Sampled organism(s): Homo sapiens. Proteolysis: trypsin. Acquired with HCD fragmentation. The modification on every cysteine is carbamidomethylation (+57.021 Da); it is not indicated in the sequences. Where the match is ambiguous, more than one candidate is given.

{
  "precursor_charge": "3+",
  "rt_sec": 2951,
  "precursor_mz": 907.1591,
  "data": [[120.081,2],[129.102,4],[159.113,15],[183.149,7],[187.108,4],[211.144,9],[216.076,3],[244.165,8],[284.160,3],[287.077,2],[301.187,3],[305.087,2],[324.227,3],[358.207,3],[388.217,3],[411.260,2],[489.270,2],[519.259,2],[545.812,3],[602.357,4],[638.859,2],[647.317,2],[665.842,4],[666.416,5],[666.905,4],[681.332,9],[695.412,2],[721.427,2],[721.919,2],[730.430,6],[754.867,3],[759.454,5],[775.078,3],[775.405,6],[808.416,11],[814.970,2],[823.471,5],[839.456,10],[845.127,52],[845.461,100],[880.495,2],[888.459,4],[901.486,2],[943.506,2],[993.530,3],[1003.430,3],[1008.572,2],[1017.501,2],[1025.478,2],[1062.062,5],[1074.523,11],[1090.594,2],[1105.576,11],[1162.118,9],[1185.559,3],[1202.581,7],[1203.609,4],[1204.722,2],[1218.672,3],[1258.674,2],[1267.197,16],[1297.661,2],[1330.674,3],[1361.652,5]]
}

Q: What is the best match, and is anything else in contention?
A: {"SVPIISHSRWLLKQGELQQMSGPK": "secure, 99%"}

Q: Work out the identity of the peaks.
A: y1-H2O = 129.102; a2 = 159.113; b2 = 187.108; y2 = 244.165; b3 = 284.160; y3 = 301.187; int. PII = 324.227; y4 = 388.217; int. PIIS = 411.260; y5 = 519.259; b11^2+ = 638.859; y6 = 647.317; y12^2+ = 665.842; b13^2+ = 759.454; b14-NH3^2+ = 814.970; b14^2+ = 823.471; y22^3+ = 845.127; y22^3+ 13C = 845.461; y8 = 888.459; p-NH3^3+ = 901.486; y17^2+ = 993.530; y9 = 1017.501; y18^2+ = 1062.062; y10 = 1074.523; y19^2+ = 1105.576; y20^2+ = 1162.118; y11-NH3 = 1185.559; y11 = 1202.581; y22-NH3^2+ = 1258.674; y22^2+ = 1267.197; y12 = 1330.674